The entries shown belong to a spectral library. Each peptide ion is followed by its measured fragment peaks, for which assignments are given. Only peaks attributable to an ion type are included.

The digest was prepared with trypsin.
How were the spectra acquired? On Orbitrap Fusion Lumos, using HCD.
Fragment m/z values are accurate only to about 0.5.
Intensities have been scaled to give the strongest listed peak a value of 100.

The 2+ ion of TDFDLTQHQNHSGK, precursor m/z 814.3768
204.23 16 y_2
217.13 49 b_2
291.23 52 y_3
428.31 32 y_4
459.45 17 y_8-H2O++
479.26 73 b_4
480.26 22 b_4 isotope
518.90 21 y_9++
542.37 37 y_5
564.35 17 a_5
575.51 50 y_10++
592.35 18 b_5
633.10 32 y_11++
653.41 26 y_6-NH3
670.45 39 y_6
706.64 81 y_12++
741.60 19 b_13++
764.15 19 y_13++
789.44 17 y_7-H2O
790.45 21 y_7-NH3
805.75 98 precursor-H2O++
807.47 90 y_7
808.45 24 y_7 isotope
918.50 35 y_8-NH3
935.48 35 y_8
1019.54 24 y_9-NH3
1036.50 100 y_9
1037.52 41 y_9 isotope
1149.66 29 y_10
1200.58 20 b_10
1264.65 27 y_11
How sure: 99%

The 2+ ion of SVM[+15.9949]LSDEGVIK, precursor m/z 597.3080
159.10 63 a_2
187.05 27 b_2
260.23 16 y_2
334.23 35 b_3
416.28 11 y_4
504.51 37 y_9++
545.36 23 y_5
554.26 7 y_10++
588.46 13 precursor-H2O++
649.35 6 b_6
660.37 19 y_6
661.37 7 y_6 isotope
747.44 100 y_7
748.43 44 y_7 isotope
817.56 7 b_8-H2O
860.54 79 y_8
861.49 32 y_8 isotope
916.52 9 b_9-H2O
1007.56 57 y_9
1008.56 30 y_9 isotope
How sure: 99%

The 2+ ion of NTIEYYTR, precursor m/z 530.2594
175.09 5 y_1
188.11 19 a_2
198.13 10 b_2-H2O
216.11 20 b_2
259.18 3 y_2-NH3
276.20 4 y_2
311.19 9 b_3-H2O
329.23 4 b_3
422.32 4 y_3-NH3
439.30 14 y_3
521.53 8 precursor-H2O++
602.37 42 y_4
713.38 10 y_5-H2O
731.42 100 y_5
732.38 45 y_5 isotope
844.48 66 y_6
845.44 36 y_6 isotope
945.51 3 y_7
How sure: 99%

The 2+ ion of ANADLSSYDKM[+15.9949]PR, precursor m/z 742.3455
186.09 47 b_2
255.08 39 y_2-NH3
355.13 34 b_4-NH3
372.18 60 b_4
547.32 31 y_4
614.47 45 y_10++
912.54 62 y_7
999.47 100 y_8
1000.48 39 y_8 isotope
1048.62 46 b_10-NH3
1112.54 30 y_9
How sure: 99%

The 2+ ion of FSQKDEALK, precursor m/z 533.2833
207.09 21 a_2
235.08 13 b_2
260.14 13 y_2
288.18 25 y_5++
331.35 9 y_3
345.16 11 b_3-H2O
363.29 11 b_3
460.00 100 y_8++
524.54 55 precursor-H2O++
557.31 13 y_5-H2O
575.36 23 y_5
606.32 10 b_5
703.50 54 y_6
704.50 15 y_6 isotope
806.44 29 b_7
807.41 11 b_7 isotope
814.48 18 y_7-NH3
831.53 33 y_7
832.53 15 y_7 isotope
901.49 10 b_8-H2O or y_8-NH3
918.53 32 y_8
919.53 42 b_8
920.52 10 b_8 isotope
How sure: 99%